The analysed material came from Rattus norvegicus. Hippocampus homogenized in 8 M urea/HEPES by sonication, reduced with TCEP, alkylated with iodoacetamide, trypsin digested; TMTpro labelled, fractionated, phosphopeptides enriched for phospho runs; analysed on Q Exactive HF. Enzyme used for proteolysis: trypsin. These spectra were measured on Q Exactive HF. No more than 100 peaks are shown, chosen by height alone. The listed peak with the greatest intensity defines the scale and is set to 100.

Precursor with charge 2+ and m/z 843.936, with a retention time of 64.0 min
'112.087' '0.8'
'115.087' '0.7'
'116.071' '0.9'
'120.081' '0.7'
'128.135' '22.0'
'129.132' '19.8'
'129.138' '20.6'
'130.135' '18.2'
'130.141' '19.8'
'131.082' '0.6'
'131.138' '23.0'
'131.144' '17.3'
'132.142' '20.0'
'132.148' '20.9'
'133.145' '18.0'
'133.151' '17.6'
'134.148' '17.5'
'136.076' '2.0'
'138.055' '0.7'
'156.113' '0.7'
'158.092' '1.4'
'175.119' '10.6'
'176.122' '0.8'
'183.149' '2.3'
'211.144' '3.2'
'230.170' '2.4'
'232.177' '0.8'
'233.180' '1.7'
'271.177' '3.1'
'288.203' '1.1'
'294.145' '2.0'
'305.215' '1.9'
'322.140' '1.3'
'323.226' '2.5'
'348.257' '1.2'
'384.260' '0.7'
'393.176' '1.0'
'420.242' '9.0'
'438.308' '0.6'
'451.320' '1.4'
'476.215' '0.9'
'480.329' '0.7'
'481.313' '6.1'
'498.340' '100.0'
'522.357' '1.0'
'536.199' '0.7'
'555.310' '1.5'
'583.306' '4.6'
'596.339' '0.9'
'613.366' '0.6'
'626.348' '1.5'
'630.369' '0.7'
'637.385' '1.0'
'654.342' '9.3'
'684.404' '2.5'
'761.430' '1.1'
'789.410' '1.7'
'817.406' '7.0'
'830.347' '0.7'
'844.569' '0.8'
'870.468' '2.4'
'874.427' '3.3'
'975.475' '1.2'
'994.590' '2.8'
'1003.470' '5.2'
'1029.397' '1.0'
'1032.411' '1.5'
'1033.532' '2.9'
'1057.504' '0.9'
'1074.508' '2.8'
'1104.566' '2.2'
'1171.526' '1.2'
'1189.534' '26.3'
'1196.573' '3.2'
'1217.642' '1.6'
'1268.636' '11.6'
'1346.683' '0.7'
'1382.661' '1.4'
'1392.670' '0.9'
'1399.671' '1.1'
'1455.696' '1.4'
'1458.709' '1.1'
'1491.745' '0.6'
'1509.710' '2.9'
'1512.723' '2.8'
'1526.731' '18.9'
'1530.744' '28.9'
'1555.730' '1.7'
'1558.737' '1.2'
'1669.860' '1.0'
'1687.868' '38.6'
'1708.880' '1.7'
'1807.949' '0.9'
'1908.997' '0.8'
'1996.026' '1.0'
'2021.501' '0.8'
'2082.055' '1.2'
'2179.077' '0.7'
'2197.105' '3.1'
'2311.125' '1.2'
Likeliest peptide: (tmtpro)-DYAYGEADPLIR
Confidence in the match: secure, 99%
Mods: a TMTpro tag on the N-terminus
Monoisotopic mass: 1685.8585 Da
Cleavages seen: 10 of 11
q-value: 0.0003
Residues whose order the peaks leave open: P9-L10
Explained peaks:
Imm-R-NH3 112.087
tag reporter 128.135
tag reporter 129.132
tag reporter 129.138
tag reporter 130.135
tag reporter 130.141
tag reporter 131.138
tag reporter 131.144
tag reporter 132.142
tag reporter 132.148
tag reporter 133.145
tag reporter 133.151
tag reporter 134.148
Imm-Y 136.076
y1-NH3 158.092
y1 175.119
y1 iso1 176.122
internal PL-CO 183.149
internal PL 211.144
y2-NH3 271.177
y2 288.203
whole tag 305.215
y3-NH3 384.260
b1 420.242
y4-H2O 480.329
y4-NH3 481.313
y4 498.340
a2 555.310
b2 583.306
y5-NH3 596.339
y5 613.366
a3 626.348
b3 654.342
y6 684.404
a4 789.410
b4 817.406
y8 870.468
b5 874.427
a6 975.475
b6 1003.470
y9 1033.532
b7 1074.508
y10 1104.566
b8-H2O 1171.526
b8 1189.534
b10 1399.671